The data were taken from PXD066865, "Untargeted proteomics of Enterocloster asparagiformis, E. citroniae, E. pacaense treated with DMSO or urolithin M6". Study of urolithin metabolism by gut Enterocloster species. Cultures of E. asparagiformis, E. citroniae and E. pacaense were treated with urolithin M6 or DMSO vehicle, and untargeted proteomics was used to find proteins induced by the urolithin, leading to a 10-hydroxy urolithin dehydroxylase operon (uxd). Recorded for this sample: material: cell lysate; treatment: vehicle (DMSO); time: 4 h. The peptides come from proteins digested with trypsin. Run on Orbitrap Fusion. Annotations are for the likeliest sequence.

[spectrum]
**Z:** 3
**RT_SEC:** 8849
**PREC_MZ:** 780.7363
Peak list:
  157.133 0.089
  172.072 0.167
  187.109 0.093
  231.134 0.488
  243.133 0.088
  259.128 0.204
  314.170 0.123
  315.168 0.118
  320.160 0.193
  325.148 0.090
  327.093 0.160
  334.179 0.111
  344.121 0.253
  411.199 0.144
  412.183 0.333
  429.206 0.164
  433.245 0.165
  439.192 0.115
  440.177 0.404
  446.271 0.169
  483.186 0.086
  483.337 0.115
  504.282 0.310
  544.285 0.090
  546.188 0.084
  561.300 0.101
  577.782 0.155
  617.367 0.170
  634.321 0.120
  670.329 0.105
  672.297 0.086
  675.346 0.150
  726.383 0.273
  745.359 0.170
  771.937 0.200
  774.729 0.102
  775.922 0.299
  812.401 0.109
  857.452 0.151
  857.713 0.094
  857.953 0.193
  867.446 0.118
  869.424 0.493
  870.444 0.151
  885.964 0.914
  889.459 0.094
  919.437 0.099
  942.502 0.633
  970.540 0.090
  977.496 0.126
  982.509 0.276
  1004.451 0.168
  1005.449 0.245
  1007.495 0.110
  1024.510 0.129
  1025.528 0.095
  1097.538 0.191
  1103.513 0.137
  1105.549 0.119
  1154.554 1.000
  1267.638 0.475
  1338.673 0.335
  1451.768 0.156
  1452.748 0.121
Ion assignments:
mz,ion
172.072,b2
320.160,GYV internal
327.093,b4-NH3
334.179,IGY internal
344.121,b4
433.245,IGYV internal
439.192,b5-H2O
440.177,b5-NH3
446.271,y4
561.300,y5
577.782,y11^2+
634.321,y12^2+
675.346,y6
726.383,y14^2+
774.729,precursor-H2O^3+
775.922,y15^2+
812.401,y7
857.452,y16^2+
857.953,y16^2+ isotope
869.424,y8
885.964,y17^2+
942.502,y18^2+
982.509,y9
1097.538,y10
1154.554,y11
1267.638,y12
1338.673,y13
1451.768,y14
Match: NGDGIIGYVLAIGDIGHNDSIAR
Estimated confidence: confident, 99%
Modified residues: none | Precursor mass error: +0.0 ppm | Bond coverage: 17 of 22 | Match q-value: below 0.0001 | Organism: Enterocloster hominis